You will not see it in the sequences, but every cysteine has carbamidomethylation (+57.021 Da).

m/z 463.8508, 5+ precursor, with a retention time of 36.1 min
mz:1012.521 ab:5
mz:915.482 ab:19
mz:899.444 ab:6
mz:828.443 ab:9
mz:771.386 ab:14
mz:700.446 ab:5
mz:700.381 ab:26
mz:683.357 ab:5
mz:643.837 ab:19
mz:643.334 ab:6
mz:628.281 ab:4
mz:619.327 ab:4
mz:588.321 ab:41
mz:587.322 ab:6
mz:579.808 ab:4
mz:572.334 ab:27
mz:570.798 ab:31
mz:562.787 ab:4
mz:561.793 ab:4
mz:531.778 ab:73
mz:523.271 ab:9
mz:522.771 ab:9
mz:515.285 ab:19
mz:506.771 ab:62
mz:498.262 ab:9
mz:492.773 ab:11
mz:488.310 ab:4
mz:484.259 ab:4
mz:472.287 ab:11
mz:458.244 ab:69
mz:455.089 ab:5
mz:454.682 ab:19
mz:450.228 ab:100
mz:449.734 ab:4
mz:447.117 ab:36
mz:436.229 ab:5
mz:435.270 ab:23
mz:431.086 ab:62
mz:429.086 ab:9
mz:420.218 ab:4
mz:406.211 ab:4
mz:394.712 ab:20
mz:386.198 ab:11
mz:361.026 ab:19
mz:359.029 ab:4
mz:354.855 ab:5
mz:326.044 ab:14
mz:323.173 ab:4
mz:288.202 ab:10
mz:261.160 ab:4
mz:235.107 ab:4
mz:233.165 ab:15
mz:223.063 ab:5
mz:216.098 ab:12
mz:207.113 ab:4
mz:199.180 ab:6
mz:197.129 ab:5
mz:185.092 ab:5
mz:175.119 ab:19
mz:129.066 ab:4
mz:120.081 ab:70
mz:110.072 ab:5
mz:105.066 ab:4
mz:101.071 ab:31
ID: SPLHHAQQLQLFSQQHFLR
Probability correct: 99%
Competing matches: none
Modifications: none; Formula: C105H159N33O27; Monoisotopic mass: 2314.2083 Da; Precursor error: +4.0 ppm; Intensity explained: 72%; Protein: Trinucleotide repeat-containing gene 18 protein (TNRC18, O15417); Position in protein: 891-909; Taxon: Homo sapiens; Precursor neutral mass: 2314.218 Da; Residues the ladder does not order: S1-P2, L3-A6
Annotation: 175.119 y1; 288.202 y2; 435.270 y3; 572.334 y4; 700.381 y5; 828.443 y6; 915.482 y7; 458.244 y7++; 531.778 y8++; 354.855 y8+++; 588.321 y9++; 185.092 b2; 643.334 b6; 771.386 b7; 386.198 b7++; 899.444 b8; 450.228 b8++; 1012.521 b9; 506.771 b9++; 570.798 b10++; 683.357 y5-NH3; 406.211 y6-NH3++; 449.734 y7-NH3++; 522.771 y8-H2O++; 523.271 y8-NH3++; 579.808 y9-NH3++; 643.837 y10-NH3++; 498.262 b9-NH3++; 561.793 b10-H2O++; 207.113 internal FS-CO; 216.098 internal SQ; 233.165 internal LF-CO; 235.107 internal FS; 261.160 internal LF; 101.071 Imm-Q; 110.072 Imm-H; 120.081 Imm-F

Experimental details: The analysed material came from Homo sapiens. Conditions of this sample: strain: U2OS; material: cells; method: Q Exactive HF; fraction: F6. The proteins underwent trypsin digestion. How were the ions fragmented? By HCD.